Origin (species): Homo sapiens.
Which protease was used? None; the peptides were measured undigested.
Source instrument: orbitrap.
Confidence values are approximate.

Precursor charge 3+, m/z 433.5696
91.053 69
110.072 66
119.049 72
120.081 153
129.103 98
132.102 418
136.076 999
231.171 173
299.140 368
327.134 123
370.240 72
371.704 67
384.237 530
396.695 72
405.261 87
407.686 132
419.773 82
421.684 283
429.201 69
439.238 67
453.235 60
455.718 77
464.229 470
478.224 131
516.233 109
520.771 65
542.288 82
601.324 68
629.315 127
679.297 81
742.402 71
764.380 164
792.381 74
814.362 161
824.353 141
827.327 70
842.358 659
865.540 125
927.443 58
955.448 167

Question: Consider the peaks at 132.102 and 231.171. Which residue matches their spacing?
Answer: Difference 99.069, in line with valine (V) (residue mass 99.068).

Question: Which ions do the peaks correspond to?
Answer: 132.10: y1, 231.17: y2, 327.13: b2, 842.36: b7, 421.68: b7++, 955.45: b8, 478.22: b8++, 824.35: b7-H2O, 299.14: a2, 814.36: a7, 429.20: int. PHGH, 542.29: int. PHGHI, 110.07: imm. H, 136.08: imm. Y

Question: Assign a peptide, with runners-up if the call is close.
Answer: YYSPHGHILVL
Match confidence: 0.99
Close rivals: none found